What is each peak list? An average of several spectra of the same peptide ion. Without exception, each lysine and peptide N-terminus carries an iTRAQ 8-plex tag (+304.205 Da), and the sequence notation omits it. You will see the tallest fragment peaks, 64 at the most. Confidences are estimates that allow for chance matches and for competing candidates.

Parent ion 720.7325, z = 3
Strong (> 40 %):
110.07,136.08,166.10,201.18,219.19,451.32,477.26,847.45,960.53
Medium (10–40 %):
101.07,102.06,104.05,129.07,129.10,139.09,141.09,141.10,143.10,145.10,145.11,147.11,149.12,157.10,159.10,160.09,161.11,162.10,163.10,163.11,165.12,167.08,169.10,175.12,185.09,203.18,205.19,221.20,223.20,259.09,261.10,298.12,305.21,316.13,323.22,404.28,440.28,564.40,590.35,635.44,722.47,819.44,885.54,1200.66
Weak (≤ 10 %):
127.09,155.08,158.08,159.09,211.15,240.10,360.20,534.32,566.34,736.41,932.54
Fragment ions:
451.32: y1+
564.40: y2+
635.44: y3+
722.47: y4+
885.54: y5+
1200.66: y8+
477.26: b2+
590.35: b3+
847.45: b5+
960.53: b6+
819.44: a5+
932.54: a6+
298.12: int. PSM-H2O
316.13: int. PSM
101.07: Imm-Q
102.06: Imm-E
104.05: Imm-M
136.08: Imm-Y
305.21: tag ion
Candidate: GDIEQIPSMYSALK
Certainty: confident, 99%
Monoisotopic mass: 2159.1758 Da
Bonds covered: 9 of 13
From protein: tRNA pseudouridine synthase B (truB, P60340)
Species: Escherichia coli

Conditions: The sample was taken from Escherichia coli. Peptides were fragmented with HCD.